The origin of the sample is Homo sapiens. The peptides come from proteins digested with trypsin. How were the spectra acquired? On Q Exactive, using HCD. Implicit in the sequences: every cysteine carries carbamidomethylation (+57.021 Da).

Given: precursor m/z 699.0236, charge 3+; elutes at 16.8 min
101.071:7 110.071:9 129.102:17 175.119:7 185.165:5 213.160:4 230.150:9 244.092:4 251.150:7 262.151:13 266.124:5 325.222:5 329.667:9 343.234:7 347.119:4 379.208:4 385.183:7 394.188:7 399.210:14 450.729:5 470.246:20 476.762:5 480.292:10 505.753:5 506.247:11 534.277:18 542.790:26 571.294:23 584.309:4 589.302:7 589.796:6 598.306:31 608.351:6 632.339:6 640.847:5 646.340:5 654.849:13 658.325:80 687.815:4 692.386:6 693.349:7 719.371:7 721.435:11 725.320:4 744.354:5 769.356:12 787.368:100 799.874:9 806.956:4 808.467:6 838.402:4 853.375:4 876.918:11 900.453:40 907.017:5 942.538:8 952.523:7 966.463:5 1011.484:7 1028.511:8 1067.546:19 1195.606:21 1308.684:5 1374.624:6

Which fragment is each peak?
Imm-Q = 101.071, Imm-H = 110.071, y1+ = 175.119, b2+ = 230.150, DQ internal = 244.092, LH internal = 251.150, y2+ = 262.151, HQ internal = 266.124, b3-H2O+ = 325.222, y6++ = 329.667, b3+ = 343.234, SGSD internal = 347.119, LHQ internal = 379.208, y7-H2O++ = 385.183, y7++ = 394.188, y3+ = 399.210, y8++ = 450.729, y4+ = 470.246, b9++ = 476.762, b4+ = 480.292, y9-H2O++ = 505.753, y9-NH3++ = 506.247, b10++ = 534.277, y5+ = 571.294, b11-H2O++ = 589.302, b11-NH3++ = 589.796, b11++ = 598.306, b5+ = 608.351, b12-NH3++ = 646.340, b12++ = 654.849, y6+ = 658.325, y13++ = 687.815, prec-NH3+++ = 693.349, b13++ = 719.371, b6+ = 721.435, y14++ = 744.354, y7-H2O+ = 769.356, y7+ = 787.368, y15-NH3++ = 799.874, b7+ = 808.467, y16++ = 876.918, y8+ = 900.453, b9+ = 952.523, y9-NH3+ = 1011.484, y9+ = 1028.511, b10+ = 1067.546, b11+ = 1195.606, b12+ = 1308.684, y13+ = 1374.624

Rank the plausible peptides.
TKLHQLSGSDQLESTAHSR 98%

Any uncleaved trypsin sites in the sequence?
1 altogether: after K2.

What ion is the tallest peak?
The peak at m/z 787.368 belongs to y7+, i.e. the last 7 residues (ESTAHSR), charge 1+.